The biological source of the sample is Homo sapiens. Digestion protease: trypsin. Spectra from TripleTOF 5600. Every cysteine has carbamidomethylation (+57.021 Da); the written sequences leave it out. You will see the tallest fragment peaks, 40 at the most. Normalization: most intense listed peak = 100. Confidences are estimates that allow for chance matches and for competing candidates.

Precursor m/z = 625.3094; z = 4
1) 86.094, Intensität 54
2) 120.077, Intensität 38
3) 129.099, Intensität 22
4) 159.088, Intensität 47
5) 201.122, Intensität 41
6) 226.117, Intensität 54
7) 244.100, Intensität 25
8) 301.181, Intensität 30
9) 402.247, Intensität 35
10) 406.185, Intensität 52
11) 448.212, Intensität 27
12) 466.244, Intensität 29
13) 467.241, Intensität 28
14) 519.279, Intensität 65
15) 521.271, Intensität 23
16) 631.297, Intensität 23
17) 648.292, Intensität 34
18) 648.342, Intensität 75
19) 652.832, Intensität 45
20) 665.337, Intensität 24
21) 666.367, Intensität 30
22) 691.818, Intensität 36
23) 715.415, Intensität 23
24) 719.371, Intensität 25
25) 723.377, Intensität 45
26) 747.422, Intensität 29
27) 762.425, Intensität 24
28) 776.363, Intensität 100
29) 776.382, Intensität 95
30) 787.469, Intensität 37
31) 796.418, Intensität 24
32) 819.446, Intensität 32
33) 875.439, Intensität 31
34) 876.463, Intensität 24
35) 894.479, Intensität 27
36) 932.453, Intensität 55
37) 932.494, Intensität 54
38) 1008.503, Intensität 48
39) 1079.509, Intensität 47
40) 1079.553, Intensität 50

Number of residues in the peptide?
Residue count: 23.

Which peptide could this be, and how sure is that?
1. TNHLVTVEGGWPQFGVGAEICAR | almost certain

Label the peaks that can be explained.
immonium L/I: 86.094
int. VT: 201.122
int. PQ: 226.117
y3: 406.185
b4: 466.244
b9-H2O(2+): 467.241
y4: 519.279
y5-NH3: 631.297
b6-H2O: 648.342
y12(2+): 652.832
b6: 666.367
b7-H2O: 747.422
y7: 776.363
y8: 875.439
b8-H2O: 876.463
b8: 894.479
y9: 932.453
b10: 1008.503
y10: 1079.509